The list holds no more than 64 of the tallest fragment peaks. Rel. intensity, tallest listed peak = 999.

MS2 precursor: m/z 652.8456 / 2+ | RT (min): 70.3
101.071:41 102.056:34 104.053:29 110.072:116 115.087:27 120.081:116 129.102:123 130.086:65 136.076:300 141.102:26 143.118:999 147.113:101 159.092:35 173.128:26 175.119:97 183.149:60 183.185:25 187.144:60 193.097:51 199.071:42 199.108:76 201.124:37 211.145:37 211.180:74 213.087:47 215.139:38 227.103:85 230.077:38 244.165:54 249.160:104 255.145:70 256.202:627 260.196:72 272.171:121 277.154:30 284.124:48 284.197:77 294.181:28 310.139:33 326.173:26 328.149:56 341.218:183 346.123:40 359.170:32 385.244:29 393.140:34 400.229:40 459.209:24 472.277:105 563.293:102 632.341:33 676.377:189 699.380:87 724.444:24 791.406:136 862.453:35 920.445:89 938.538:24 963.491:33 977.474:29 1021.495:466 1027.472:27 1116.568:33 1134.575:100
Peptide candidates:
1) (cam)-LLTEDIYQPR, probability 0.85
Modifications: carbamidomethylation on the N-terminus
Chemical formula: C58H93N15O19
Theoretical neutral mass: 1303.6772 Da
Precursor error: -0.4 ppm
Share of listed intensity explained: 64%
Backbone bonds with an ion: 9 of 9
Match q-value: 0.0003
Protein: Alpha-2-macroglobulin (A2M, Q7SIH1)
Species: Bos taurus
Measured neutral mass: 1303.677 Da
Residues the ladder does not order: none
Peak assignments:
m/z 101.071: immonium Q
m/z 102.056: immonium E
m/z 136.076: immonium Y
m/z 143.118: a1
m/z 175.119: y1
m/z 187.144: internal LT-CO
m/z 215.139: internal LT
m/z 249.160: internal IY-CO
m/z 255.145: y2-NH3
m/z 256.202: a2
m/z 272.171: y2
m/z 277.154: internal IY
m/z 284.197: b2
m/z 346.123: internal TED
m/z 385.244: b3
m/z 400.229: y3
m/z 459.209: internal LTED
m/z 563.293: y4
m/z 676.377: y5
m/z 791.406: y6
m/z 920.445: y7
m/z 1021.495: y8
m/z 1116.568: y9-H2O
m/z 1134.575: y9

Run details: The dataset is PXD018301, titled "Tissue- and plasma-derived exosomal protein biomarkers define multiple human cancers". Species listed for the study: Homo sapiens and Mus musculus. Proteins were proteolysed with trypsin. Precursors were fragmented using HCD.